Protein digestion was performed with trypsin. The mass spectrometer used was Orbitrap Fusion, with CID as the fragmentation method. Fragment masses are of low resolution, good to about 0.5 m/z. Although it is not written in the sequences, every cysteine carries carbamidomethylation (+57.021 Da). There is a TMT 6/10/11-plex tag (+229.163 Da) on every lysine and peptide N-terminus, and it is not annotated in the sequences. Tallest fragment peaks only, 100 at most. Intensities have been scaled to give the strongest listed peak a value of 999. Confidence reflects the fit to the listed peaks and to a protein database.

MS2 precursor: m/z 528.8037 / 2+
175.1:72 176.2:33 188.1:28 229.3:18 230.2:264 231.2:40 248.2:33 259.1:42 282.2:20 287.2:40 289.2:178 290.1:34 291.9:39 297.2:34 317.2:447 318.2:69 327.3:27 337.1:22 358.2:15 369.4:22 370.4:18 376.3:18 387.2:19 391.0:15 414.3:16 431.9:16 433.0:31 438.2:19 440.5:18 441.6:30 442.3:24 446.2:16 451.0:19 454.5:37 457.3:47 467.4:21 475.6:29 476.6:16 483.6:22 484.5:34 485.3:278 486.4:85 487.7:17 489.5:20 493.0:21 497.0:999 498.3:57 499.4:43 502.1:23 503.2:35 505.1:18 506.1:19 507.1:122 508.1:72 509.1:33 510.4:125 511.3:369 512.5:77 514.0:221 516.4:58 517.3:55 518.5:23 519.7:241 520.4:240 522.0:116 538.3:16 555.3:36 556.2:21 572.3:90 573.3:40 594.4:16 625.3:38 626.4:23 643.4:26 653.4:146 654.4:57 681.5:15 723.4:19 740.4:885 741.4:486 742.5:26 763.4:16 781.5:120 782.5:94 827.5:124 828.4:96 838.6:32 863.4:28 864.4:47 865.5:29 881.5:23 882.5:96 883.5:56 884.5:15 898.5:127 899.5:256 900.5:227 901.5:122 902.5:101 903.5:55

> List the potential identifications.
  SPAPAQTR | confident, 99%

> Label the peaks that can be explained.
y1 at 175.1, a1 at 289.2, b1 at 317.2, b3 at 485.3, b3 13C at 486.4, precursor-H2O++ at 519.7, y5-NH3 at 555.3, y5 at 572.3, y5 13C at 573.3, y6 at 643.4, b5 at 653.4, b5 13C at 654.4, y7 at 740.4, y7 13C at 741.4, b6 at 781.5, b7-H2O at 864.4, b7 at 882.5, b7 13C at 883.5

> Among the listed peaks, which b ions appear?
b1, b3, b5, b6 and b7.

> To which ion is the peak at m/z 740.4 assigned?
m/z 740.4 is assigned as y7, that is, the last 7 residues (PAPAQTR), charge 1+.

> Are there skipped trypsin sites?
None present.